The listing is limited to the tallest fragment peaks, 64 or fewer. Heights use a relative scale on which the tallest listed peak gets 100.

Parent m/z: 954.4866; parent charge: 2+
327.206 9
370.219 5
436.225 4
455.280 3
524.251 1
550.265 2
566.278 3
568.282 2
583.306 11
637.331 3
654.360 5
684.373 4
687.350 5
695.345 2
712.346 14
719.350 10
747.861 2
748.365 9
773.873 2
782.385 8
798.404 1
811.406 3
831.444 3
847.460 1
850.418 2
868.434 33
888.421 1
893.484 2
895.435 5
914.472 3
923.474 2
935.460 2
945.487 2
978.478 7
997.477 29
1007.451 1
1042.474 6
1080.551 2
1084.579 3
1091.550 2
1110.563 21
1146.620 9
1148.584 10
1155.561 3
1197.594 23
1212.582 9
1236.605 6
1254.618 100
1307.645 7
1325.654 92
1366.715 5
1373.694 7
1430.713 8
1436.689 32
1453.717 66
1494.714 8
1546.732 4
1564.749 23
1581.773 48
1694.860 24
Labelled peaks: 583.306: y4, 712.346: y5 +E, 811.406: y6 +V, 868.434: y7 +G, 997.477: y8 +E, 1110.563: y9 +L, 1197.594: y10 +S, 1254.618: y11 +G, 1453.717: y13 +QA, 1581.773: y14 +Q, 1694.860: y15 +L, 327.206: b3 +NVL, 654.360: b6 +QQA, 798.404: b8 +GS, 566.278: y4-17, 850.418: y7-18, 1236.605: y11-18, 1436.689: y13-17, 1564.749: y14-17, 782.385: y14-18^2, 637.331: b6-17, 893.484: b9-18, 945.487: parent-18^2
Rank 1: NVLQQAGSLEGVEFNFR
How sure: secure, 99%
Modified residues: none
Elemental formula: C84H130N24O27
Matched intensity: 65%
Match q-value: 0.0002
Order not shown by the fragments: N1-V2, Q5-A6, F14-R17

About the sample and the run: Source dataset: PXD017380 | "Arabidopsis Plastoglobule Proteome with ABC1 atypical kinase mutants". Sample organism: Arabidopsis thaliana. Sample details: strain: Col-0; time: 2.5 weeks growth; medium: soil, 16 hour photoperiod. The proteins underwent trypsin digestion. Instrument of acquisition: Q Exactive.